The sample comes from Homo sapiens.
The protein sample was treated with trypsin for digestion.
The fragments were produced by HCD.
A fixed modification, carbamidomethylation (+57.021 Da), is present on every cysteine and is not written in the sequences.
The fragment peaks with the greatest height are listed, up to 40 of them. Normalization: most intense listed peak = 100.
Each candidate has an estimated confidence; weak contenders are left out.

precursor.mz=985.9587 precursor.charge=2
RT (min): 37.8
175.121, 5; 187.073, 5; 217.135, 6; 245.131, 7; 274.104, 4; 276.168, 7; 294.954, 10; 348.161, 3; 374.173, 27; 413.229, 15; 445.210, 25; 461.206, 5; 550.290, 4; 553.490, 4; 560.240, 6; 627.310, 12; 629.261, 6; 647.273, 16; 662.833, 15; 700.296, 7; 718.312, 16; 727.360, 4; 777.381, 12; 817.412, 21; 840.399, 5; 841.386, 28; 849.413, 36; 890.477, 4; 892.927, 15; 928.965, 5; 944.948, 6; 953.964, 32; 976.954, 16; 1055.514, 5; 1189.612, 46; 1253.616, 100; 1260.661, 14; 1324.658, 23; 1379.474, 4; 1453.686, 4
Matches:
  DASPFEAPTTLGSM[Oxidation]HHTR [secure, 99%]
Calculated mass: 1969.8952 Da
Precursor mass error: +3.9 ppm
Matched intensity: 93%
Cleavages seen: 11 of 17
Precursor neutral mass: 1969.903 Da
Residues the ladder does not order: D1-A2, P4-F5, P8-T9, T10-L11, G12-M14
Fragment matches:
175.121, 5 (y1); 187.073, 5 (b2); 217.135, 6 (PF-28 internal); 245.131, 7 (PF internal); 274.104, 4 (b3); 276.168, 7 (y2); 294.954, 10 (?); 348.161, 3 (FEA internal); 374.173, 27 (PFE internal); 413.229, 15 (y3); 445.210, 25 (PFEA internal); 461.206, 5 (SPFE internal); 550.290, 4 (y4); 553.490, 4 (?); 560.240, 6 (?); 627.310, 12 (y11^2); 629.261, 6 (b6-18); 647.273, 16 (b6); 662.833, 15 (y12^2); 700.296, 7 (b7-18); 718.312, 16 (b7); 727.360, 4 (y13^2); 777.381, 12 (y7-64); 817.412, 21 (y15-64^2); 840.399, 5 (y15-18^2); 841.386, 28 (y7); 849.413, 36 (y15^2); 890.477, 4 (?); 892.927, 15 (y16^2); 928.965, 5 (?); 944.948, 6 (?); 953.964, 32 (p-64^2); 976.954, 16 (p-18^2); 1055.514, 5 (y9); 1189.612, 46 (y11-64); 1253.616, 100 (y11); 1260.661, 14 (y12-64); 1324.658, 23 (y12); 1379.474, 4 (?); 1453.686, 4 (y13)